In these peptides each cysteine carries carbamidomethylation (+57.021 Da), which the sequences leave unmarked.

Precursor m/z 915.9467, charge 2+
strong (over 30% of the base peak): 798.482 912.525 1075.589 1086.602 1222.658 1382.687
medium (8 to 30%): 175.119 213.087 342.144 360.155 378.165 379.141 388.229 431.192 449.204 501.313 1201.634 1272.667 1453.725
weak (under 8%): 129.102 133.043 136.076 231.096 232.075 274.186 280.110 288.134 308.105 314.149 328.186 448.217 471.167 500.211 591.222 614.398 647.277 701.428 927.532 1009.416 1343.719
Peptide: ETFACFYNPSLINVR, probability 0.99
Error: +1.0 ppm
Explained intensity: 81%
Cleavages seen: 13 of 14
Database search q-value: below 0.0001
Organism: Nasonia vitripennis
Measured neutral mass: 1829.879 Da
Order not shown by the fragments: E1-T2
Peaks accounted for:
immonium C(cam)	133.043
immonium Y	136.076
y1	175.119
b2-H2O	213.087
b2	231.096
int(AC)	232.075
y2	274.186
int(CF-CO)	280.110
int(CF)	308.105
b3-H2O	360.155
b3	378.165
int(FAC)	379.141
y3	388.229
b4-H2O	431.192
b4	449.204
int(CFY)	471.167
y4	501.313
b5-H2O	591.222
y5	614.398
y6	701.428
y7	798.482
y8	912.525
y9	1075.589
y10	1222.658
y11	1382.687
y12	1453.725

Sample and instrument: In terms of species, the sample is from Nasonia vitripennis. Enzyme: trypsin. The peptides were measured on Q Exactive HF.